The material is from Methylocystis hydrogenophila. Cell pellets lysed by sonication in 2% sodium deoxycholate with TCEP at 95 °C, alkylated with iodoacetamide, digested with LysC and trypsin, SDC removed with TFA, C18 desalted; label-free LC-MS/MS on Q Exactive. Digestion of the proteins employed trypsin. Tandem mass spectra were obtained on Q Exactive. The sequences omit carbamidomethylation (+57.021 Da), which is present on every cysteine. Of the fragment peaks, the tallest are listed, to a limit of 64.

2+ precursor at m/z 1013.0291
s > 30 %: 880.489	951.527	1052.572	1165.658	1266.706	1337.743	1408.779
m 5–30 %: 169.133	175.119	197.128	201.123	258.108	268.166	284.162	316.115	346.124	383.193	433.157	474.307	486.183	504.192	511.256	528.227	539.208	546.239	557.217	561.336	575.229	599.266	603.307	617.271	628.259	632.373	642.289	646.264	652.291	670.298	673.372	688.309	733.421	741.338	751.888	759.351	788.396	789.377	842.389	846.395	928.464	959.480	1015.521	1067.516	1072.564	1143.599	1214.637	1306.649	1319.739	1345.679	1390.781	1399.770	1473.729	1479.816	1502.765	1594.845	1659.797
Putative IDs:
1. LSTEDAAATLTAFTASSVLR, very high
Precursor error: +0.5 ppm; Matched intensity: 67%; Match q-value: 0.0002; Observed mass: 2024.044 Da; Order not fixed by the main ion series: L1-S2, T3-E4, S17-L19
Interpreted peaks:
175.119 → y1
474.307 → y4
561.336 → y5
632.373 → y6
733.421 → y7
880.489 → y8
951.527 → y9
1052.572 → y10
1165.658 → y11
1266.706 → y12
1337.743 → y13
1408.779 → y14
1479.816 → y15
1594.845 → y16
201.123 → b2
546.239 → b5
688.309 → b7
759.351 → b8
1319.739 → y13-H2O
1390.781 → y14-H2O
284.162 → b3-H2O
528.227 → b5-H2O
599.266 → b6-H2O
670.298 → b7-H2O
741.338 → b8-H2O
842.389 → b9-H2O
258.108 → internal DAA
316.115 → internal EDA
346.124 → internal TED
433.157 → internal STED